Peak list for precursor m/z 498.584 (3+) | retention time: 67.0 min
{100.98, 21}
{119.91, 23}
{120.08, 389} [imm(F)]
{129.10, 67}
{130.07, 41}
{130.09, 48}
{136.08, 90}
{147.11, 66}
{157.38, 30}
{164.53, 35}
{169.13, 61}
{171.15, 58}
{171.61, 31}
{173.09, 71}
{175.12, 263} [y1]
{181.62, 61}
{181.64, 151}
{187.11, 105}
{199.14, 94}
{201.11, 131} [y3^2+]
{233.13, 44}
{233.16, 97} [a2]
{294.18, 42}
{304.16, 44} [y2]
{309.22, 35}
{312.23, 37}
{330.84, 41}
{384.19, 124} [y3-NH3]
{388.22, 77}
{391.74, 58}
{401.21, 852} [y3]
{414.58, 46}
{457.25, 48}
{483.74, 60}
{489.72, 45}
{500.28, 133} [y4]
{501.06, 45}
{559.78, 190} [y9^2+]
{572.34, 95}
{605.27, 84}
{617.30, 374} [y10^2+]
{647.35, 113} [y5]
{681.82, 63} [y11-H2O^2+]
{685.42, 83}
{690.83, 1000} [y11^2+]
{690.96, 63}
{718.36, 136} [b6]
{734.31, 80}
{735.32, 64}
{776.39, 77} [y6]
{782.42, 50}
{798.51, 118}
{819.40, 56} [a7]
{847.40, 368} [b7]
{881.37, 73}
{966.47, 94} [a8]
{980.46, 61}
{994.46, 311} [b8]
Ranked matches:
1. IFDRADEFVPER - 0.99
Mods: none | Chemical formula: C67H100N18O21 | Monoisotopic mass: 1492.7310 Da | Matched intensity: 67% | Backbone bonds with an ion: 9 of 11 | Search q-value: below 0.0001

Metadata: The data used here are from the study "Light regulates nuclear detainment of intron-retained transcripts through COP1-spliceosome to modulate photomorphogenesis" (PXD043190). The sample analysed here came from Arabidopsis thaliana. Sample details: genotype: DCS1 overexpression (YFP tag); treatment: immunoprecipitation bait DCS1 (YFP tag). Protease: trypsin. The mass spectrometer used was Orbitrap Fusion, with HCD as the fragmentation method.